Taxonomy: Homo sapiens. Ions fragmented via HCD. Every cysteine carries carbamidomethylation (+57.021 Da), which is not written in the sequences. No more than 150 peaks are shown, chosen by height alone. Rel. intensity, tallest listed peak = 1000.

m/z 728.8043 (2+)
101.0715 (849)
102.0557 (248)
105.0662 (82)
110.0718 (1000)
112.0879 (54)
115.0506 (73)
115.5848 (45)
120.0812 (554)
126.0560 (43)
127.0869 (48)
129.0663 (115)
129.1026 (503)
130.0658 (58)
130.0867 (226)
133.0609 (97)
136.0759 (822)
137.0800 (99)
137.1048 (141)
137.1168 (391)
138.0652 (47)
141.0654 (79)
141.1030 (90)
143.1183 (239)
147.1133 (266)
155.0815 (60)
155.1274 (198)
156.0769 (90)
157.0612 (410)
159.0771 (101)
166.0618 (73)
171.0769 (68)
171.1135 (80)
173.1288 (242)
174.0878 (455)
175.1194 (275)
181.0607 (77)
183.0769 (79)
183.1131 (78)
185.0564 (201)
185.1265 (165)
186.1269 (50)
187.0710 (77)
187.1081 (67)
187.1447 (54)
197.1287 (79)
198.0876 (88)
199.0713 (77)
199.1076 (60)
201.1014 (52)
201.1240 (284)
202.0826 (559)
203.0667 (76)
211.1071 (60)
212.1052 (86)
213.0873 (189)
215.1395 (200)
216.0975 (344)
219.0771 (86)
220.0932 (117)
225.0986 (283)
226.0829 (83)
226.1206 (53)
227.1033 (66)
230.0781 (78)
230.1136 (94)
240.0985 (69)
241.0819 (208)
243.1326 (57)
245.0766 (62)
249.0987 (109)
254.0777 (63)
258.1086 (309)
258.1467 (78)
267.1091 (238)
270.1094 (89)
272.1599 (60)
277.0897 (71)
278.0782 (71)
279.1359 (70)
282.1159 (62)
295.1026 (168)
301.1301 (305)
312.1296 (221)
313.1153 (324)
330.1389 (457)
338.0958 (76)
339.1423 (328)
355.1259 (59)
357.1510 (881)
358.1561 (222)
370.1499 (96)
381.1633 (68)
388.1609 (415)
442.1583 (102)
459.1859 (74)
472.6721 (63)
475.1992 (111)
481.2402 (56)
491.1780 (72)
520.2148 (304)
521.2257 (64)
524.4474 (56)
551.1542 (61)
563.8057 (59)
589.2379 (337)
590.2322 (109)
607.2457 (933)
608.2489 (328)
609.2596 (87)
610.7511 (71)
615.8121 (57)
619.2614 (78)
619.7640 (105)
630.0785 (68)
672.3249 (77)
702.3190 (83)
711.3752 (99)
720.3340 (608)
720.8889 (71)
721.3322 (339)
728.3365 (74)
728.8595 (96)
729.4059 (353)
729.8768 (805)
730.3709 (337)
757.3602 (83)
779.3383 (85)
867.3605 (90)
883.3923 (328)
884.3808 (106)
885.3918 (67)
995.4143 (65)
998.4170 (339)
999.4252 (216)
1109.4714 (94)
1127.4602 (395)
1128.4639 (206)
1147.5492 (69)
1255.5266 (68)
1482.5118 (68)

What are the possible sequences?
NSQEDYLSYHSN (confidence 99%)

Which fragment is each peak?
101.0715 is immonium Q, 102.0557 is immonium E, 110.0718 is immonium H, 115.0506 is y1-H2O, 133.0609 is y1, 136.0759 is immonium Y, 137.0800 is immonium Y isotope, 173.1288 is internal LS-CO, 174.0878 is a2, 183.1131 is internal LS-H2O, 185.0564 is b2-NH3, 198.0876 is internal SQ-H2O, 201.1240 is internal LS, 202.0826 is b2, 203.0667 is y2-NH3, 216.0975 is internal SQ, 220.0932 is y2, 225.0986 is internal HS, 230.1136 is internal QE-CO, 240.0985 is internal QE-H2O, 245.0766 is internal ED, 258.1086 is internal QE, 301.1301 is internal YH, 312.1296 is b3-H2O, 313.1153 is b3-NH3, 330.1389 is b3, 339.1423 is y3-H2O, 357.1510 is y3, 358.1561 is y3 isotope, 370.1499 is internal SYH-H2O, 388.1609 is internal SYH, 442.1583 is b4-NH3, 459.1859 is b4, 520.2148 is y4, 521.2257 is internal EDYL, 589.2379 is y5-H2O, 607.2457 is y5, 608.2489 is y5 isotope, 610.7511 is b10-NH3^2, 619.2614 is b10^2, 619.7640 is b10^2 isotope, 702.3190 is y6-H2O, 720.3340 is y6, 721.3322 is y6 isotope, 883.3923 is y7, 998.4170 is y8, 999.4252 is y8 isotope, 1109.4714 is y9-H2O, 1127.4602 is y9, 1128.4639 is y9 isotope, 1255.5266 is y10

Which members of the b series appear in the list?
b2, b3, b4 and b10.

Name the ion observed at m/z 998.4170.
The ion observed at m/z 998.4170 is y8. It represents the last 8 residues (DYLSYHSN), charge 1+.

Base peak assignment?
mz=110.0718; ion=immonium H; description=the immonium ion of histidine

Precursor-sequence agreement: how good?
By calculation the m/z is 728.8024, which means an error of +2.6 ppm.